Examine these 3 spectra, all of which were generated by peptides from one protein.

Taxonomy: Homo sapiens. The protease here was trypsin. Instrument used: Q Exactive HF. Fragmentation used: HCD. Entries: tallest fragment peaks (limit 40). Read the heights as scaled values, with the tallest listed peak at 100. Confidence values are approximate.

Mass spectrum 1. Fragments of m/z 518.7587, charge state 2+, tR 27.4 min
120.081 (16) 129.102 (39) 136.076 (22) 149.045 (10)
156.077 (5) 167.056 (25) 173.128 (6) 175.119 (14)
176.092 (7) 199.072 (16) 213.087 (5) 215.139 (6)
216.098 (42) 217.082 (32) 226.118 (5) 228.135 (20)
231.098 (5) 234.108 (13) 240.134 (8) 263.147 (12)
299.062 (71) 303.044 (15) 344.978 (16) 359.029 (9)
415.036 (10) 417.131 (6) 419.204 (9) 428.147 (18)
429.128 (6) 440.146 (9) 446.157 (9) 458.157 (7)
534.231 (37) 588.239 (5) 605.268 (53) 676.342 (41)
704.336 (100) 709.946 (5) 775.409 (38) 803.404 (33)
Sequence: RFDDAVVQS (very strong)
Annotation: {"234.108": "y2", "419.204": "b3", "534.231": "b4", "605.268": "b5", "704.336": "b6", "803.404": "b7", "216.098": "y2-H2O", "217.082": "y2-NH3", "588.239": "b5-NH3", "676.342": "a6", "775.409": "a7", "228.135": "int VQ", "120.081": "F immonium"}

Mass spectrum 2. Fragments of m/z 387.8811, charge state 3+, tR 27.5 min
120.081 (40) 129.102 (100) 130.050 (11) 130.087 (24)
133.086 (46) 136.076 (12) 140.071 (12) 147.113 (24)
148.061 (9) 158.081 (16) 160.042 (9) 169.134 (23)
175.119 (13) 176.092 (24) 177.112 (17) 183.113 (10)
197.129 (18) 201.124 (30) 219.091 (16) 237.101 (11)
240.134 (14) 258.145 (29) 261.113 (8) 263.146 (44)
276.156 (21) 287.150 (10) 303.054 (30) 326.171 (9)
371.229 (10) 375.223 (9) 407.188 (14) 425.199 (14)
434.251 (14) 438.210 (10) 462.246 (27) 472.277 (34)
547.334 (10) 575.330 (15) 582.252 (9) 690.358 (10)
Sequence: FRGTLDPVEK (very strong)
Annotation: {"147.113": "y1", "276.156": "y2", "375.223": "y3", "472.277": "y4", "462.246": "b4", "575.330": "b5", "690.358": "b6", "129.102": "y1-H2O", "130.087": "y1-NH3", "258.145": "y2-H2O", "287.150": "b2-NH3", "434.251": "a4", "547.334": "a5", "326.171": "int LDP", "120.081": "F immonium"}

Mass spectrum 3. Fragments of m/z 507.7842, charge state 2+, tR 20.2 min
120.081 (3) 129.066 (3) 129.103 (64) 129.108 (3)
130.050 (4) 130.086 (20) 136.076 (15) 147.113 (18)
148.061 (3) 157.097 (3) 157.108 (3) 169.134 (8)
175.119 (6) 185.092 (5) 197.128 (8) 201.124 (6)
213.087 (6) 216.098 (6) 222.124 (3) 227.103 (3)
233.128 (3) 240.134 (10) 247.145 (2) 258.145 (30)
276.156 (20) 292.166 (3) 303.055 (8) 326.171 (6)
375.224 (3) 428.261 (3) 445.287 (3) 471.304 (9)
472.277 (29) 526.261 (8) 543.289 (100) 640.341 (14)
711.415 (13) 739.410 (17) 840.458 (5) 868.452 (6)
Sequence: RGTLDPVEK (very strong)
Annotation: {"147.113": "y1", "276.156": "y2", "375.224": "y3", "472.277": "y4", "428.261": "b4", "543.289": "b5", "640.341": "b6", "739.410": "b7", "868.452": "b8", "129.103": "y1-H2O", "130.086": "y1-NH3", "258.145": "y2-H2O", "526.261": "b5-NH3", "711.415": "a7", "840.458": "a8", "169.134": "int PV-CO", "185.092": "int DP-CO", "197.128": "int PV", "213.087": "int DP", "326.171": "int LDP"}

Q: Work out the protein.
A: Heat shock cognate 71 kDa protein (HSPA8, P11142).

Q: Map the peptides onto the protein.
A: RFDDAVVQS (77-85), FRGTLDPVEK (310-319), RGTLDPVEK (311-319).

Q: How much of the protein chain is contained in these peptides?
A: 3% of the protein: 19 of 646 residues.